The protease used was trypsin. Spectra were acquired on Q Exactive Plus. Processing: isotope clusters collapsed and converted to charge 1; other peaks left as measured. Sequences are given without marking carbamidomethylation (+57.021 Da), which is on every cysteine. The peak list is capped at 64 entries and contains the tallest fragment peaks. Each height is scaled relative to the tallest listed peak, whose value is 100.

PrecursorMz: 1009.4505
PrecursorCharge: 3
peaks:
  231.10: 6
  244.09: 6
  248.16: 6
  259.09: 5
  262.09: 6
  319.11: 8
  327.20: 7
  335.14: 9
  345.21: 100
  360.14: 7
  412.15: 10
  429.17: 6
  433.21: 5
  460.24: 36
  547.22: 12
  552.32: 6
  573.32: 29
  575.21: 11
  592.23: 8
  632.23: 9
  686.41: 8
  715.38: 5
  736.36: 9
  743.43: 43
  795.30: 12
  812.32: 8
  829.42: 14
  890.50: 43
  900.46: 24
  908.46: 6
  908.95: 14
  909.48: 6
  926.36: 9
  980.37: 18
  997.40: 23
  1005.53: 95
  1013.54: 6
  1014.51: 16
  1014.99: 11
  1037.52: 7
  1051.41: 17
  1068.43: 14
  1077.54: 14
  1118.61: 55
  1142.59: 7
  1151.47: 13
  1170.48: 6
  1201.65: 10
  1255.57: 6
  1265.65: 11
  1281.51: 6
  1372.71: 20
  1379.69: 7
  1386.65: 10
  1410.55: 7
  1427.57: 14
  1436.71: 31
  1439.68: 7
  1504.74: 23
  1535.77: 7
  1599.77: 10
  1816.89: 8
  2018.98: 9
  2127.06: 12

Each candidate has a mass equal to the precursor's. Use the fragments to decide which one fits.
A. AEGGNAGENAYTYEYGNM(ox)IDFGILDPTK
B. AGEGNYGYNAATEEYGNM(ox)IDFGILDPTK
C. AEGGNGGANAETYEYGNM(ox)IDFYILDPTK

Answer: B (AGEGNYGYNAATEEYGNM(ox)IDFGILDPTK). Matched b and y ions stand at 15 for A, 20 for B and 6 for C.

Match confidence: secure, 99%
Fragment matches: 231.10 = TE internal, 244.09 = GEG internal, 248.16 = y2+, 259.09 = EE internal, 262.09 = NM(ox) internal, 319.11 = GNM(ox) internal, 327.20 = y3-H2O+, 335.14 = GNY internal, 345.21 = y3+, 360.14 = TEE internal, 412.15 = b5-NH3+, 429.17 = b5+, 433.21 = IDFG internal, 460.24 = y4+, 573.32 = y5+, 575.21 = b6-NH3+, 592.23 = b6+, 632.23 = b7-NH3+, 686.41 = y6+, 743.43 = y7+, 795.30 = b8-NH3+, 812.32 = b8+, 890.50 = y8+, 926.36 = b9+, 980.37 = b10-NH3+, 997.40 = b10+, 1005.53 = y9+, 1051.41 = b11-NH3+, 1068.43 = b11+, 1118.61 = y10+, 1151.47 = b12-H2O+, 1201.65 = y11-CH4SO+, 1265.65 = y11+, 1281.51 = b13-NH3+, 1372.71 = y13-CH4SO+, 1379.69 = y12+, 1410.55 = b14-NH3+, 1427.57 = b14+, 1436.71 = y13+, 1535.77 = y14-CH4SO+, 1599.77 = y14+